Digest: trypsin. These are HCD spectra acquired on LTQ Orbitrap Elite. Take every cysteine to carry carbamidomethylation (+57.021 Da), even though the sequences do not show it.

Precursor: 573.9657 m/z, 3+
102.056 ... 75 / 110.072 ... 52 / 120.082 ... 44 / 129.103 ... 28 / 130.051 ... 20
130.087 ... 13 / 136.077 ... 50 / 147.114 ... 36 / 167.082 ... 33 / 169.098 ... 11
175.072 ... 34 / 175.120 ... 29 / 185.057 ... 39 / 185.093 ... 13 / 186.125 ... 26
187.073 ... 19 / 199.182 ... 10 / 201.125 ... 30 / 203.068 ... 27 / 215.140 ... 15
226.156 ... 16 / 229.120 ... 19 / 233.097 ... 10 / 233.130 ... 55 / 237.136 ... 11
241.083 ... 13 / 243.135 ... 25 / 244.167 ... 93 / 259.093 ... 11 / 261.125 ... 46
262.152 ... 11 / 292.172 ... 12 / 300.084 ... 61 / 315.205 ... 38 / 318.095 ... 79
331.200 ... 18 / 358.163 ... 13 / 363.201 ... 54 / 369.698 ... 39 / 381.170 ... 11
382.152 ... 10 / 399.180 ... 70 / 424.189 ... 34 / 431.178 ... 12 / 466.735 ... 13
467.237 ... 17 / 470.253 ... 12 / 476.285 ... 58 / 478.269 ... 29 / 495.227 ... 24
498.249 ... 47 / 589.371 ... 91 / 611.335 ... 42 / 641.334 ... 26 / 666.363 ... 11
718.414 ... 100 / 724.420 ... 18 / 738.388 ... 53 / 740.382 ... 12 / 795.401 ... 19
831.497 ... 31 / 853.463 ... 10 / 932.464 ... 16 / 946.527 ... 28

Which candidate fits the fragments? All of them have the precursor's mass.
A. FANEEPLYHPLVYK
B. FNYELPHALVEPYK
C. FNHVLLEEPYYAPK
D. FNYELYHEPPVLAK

C; FNHVLLEEPYYAPK. For the b and y ions, the match counts are 1 for A, 1 for B, 12 for C and 1 for D.

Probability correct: 0.99
Marked peaks:
102.056  imm E
110.072  imm H
120.082  imm F
129.103  y1-H2O+
130.087  y1-NH3+
136.077  imm Y
147.114  y1+
226.156  y2-H2O+
244.167  y2+
315.205  y3+
369.698  y6++
381.170  b3-H2O+
382.152  b3-NH3+
399.180  b3+
424.189  internal PYY
470.253  a4+
478.269  y4+
495.227  internal PYYA
498.249  b4+
611.335  b5+
641.334  y5+
724.420  b6+
738.388  y6+
853.463  b7+